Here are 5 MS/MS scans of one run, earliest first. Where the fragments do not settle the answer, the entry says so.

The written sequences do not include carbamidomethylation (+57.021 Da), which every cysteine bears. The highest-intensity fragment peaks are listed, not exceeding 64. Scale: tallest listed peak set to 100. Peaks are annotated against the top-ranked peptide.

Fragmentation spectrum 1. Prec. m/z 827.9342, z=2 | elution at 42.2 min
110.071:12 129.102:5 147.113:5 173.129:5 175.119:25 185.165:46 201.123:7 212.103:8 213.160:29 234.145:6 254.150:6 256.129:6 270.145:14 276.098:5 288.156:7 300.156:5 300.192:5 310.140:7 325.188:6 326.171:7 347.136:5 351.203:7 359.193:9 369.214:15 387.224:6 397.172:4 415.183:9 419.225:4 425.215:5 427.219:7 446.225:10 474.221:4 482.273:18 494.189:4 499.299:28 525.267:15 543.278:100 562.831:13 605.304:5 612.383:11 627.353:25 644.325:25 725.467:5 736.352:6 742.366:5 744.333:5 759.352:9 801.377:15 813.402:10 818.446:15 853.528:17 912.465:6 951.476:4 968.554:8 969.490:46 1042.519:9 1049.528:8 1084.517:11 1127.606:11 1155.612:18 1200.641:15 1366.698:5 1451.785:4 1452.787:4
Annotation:
147.113 y1
234.145 y2
446.225 y4
543.278 y5
644.325 y6
759.352 y7
969.490 y9
1084.517 y10
213.160 b2
300.192 b3
387.224 b4
129.102 y1-H2O
525.267 y5-H2O
951.476 y9-H2O
369.214 b4-H2O
185.165 a2
270.145 int(SSL-H2O)
288.156 int(SSL)
300.156 int(LAD)
310.140 int(PPD)
326.171 int(DPL)
359.193 int(SSLA)
397.172 int(PPDS)
427.219 int(PLDT)
Shortlist:
* IVSSLADPLDTPPDSK (prob. 99%)
Elemental formula: C72H119N17O27
Monoisotopic mass: 1653.8461 Da
Explained intensity: 51%
Neutral mass: 1653.854 Da
Further peaks fit a co-eluting peptide: LSAEERDQLLPNLR, charge 2, m/z 827.45; its peaks: y1 175.119, b2 201.123, y4 499.299, y5 612.383, y6 725.467, b7 801.377, y7 853.528, y8 968.554, b9 1042.519, b12 1366.698

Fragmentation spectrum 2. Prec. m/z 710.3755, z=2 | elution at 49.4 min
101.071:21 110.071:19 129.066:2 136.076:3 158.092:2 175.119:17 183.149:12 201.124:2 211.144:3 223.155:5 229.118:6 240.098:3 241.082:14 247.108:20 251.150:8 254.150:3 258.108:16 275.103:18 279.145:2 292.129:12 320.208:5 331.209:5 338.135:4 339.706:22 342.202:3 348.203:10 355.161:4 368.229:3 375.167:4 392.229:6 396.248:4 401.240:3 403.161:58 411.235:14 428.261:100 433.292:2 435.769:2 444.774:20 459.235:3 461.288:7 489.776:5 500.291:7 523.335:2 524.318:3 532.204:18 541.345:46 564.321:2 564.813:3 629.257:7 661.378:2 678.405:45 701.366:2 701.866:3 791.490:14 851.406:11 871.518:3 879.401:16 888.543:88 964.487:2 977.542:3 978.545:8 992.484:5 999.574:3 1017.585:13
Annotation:
175.119 y1
331.209 y3
428.261 y4
541.345 y5
678.405 y6
339.706 y6++
791.490 y7
396.248 y7++
888.543 y8
444.774 y8++
1017.585 y9
275.103 b2
403.161 b3
532.204 b4
629.257 b5
879.401 b7
992.484 b8
158.092 y1-NH3
411.235 y4-NH3
524.318 y5-NH3
661.378 y6-NH3
871.518 y8-NH3
999.574 y9-H2O
500.291 y9-H2O++
564.321 y10-H2O++
564.813 y10-NH3++
247.108 a2
375.167 a3
851.406 a7
964.487 a8
701.366 p-H2O++
701.866 p-NH3++
183.149 int(PL-CO)
211.144 int(PL)
223.155 int(LH-CO)
240.098 int(QE-H2O)
251.150 int(LH)
254.150 int(PGV)
258.108 int(QE)
292.129 int(YQ)
348.203 int(PLH)
355.161 int(QEP)
461.288 int(PLHL)
101.071 Imm-Q
110.071 Imm-H
136.076 Imm-Y
Shortlist:
* [-17.0265]-QYQEPLHLPGVR (prob. 99%)
Elemental formula: C65H98N18O18
Monoisotopic mass: 1418.7306 Da
Explained intensity: 91%
Neutral mass: 1418.736 Da

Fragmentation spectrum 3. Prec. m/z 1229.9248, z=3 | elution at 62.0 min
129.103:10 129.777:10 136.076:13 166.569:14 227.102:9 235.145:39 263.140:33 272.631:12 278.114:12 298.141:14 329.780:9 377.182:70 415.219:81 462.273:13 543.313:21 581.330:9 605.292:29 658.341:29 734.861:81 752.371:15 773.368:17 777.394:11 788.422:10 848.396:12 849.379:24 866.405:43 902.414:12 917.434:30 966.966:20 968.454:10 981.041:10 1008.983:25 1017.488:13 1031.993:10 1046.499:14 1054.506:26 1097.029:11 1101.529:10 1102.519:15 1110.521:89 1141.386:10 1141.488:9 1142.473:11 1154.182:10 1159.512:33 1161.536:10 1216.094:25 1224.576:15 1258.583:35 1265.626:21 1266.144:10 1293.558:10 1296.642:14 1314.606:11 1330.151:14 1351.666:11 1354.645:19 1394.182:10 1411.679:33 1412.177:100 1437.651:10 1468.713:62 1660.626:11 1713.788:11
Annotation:
415.219 y4
543.313 y5
658.341 y6
773.368 y7
902.414 y8
1159.512 y10
1258.583 y11
1468.713 y13
734.861 y13++
1411.679 y26++
263.140 b2
377.182 b3
605.292 b5
866.405 b7
1296.642 b11
917.434 b16++
966.966 b17++
1017.488 b18++
1110.521 b20++
1354.645 y12-NH3
848.396 b7-H2O
849.379 b7-NH3
1008.983 b18-NH3++
235.145 a2
227.102 int(EP)
278.114 int(YN)
298.141 int(PEA)
136.076 Imm-Y
1412.177 y26++ iso1
Shortlist:
* VYNLDFNPPHVHGIDDVTGEPLVQQ[+0.9840]EDDKPEAV (prob. 65%)
* VYNLDFNPPHVHGIDDVTGEPLVQ[+0.9840]QEDDKPEAV (prob. 35%)
The fragments leave the site open.
Neutral mass: 3686.753 Da

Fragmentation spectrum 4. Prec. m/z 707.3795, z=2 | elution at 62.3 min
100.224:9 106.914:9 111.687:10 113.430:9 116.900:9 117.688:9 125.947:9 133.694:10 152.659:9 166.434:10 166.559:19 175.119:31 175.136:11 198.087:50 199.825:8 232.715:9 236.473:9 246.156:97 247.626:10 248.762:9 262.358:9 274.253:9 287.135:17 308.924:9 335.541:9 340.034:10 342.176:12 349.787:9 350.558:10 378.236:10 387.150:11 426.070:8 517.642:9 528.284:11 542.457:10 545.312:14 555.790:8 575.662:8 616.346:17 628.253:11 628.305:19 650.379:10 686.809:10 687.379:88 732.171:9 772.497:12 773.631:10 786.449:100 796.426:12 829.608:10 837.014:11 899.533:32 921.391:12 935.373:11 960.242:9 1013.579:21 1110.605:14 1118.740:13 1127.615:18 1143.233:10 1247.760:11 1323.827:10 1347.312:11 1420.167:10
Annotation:
175.119 y1
246.156 y2
545.312 y5
616.346 y6
687.379 y7
786.449 y8
899.533 y9
1013.579 y10
1127.615 y11
287.135 b3
628.305 b6
528.284 y5-NH3
1110.605 y11-NH3
198.087 b2-H2O
342.176 int(NNL)
Shortlist:
* [+43.0058]-TAANNLVAAAIDAR (prob. 99%)
Elemental formula: C58H100N20O21
Monoisotopic mass: 1412.7372 Da
Explained intensity: 52%
Neutral mass: 1412.744 Da

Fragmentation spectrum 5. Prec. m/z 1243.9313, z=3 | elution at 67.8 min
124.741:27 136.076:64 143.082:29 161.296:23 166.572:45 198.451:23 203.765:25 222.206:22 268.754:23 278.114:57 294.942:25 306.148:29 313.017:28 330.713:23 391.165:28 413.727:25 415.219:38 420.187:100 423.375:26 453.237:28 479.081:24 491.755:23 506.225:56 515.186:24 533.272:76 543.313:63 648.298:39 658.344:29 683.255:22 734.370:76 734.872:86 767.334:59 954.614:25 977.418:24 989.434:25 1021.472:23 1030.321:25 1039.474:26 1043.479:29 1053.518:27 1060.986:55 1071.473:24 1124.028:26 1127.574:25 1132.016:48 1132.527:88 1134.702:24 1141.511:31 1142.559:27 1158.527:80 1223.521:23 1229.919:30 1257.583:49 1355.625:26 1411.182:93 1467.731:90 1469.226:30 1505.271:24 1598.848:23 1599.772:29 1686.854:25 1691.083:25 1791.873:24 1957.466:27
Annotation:
415.219 y4
543.313 y5
658.344 y6
1158.527 y10
1257.583 y11
1467.731 y13
734.370 y13++
1411.182 y26++
143.082 b1
306.148 b2
420.187 b3
533.272 b4
648.298 b5
1132.016 b20++
989.434 b8-NH3
506.225 int(YNLD)
136.076 Imm-Y
734.872 y13++ iso1
1132.527 b20++ iso1
Shortlist:
* [+43.0058]-VYNLDFNPPHVHGIDDVTGEPLVQQEDDKPEAV (prob. 90%)
Elemental formula: C164H245N43O57
Monoisotopic mass: 3728.7594 Da
Explained intensity: 48%
Neutral mass: 3728.772 Da

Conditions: Organism of origin: Homo sapiens. Sample details: clinical group: histologically normal; time: adult; material: kidney; extract: basic reversed-phase peptide fractionation; method: basic reversed-phase fractionation, LTQ Orbitrap Velos; fraction: 12. Fragmentation mode: HCD.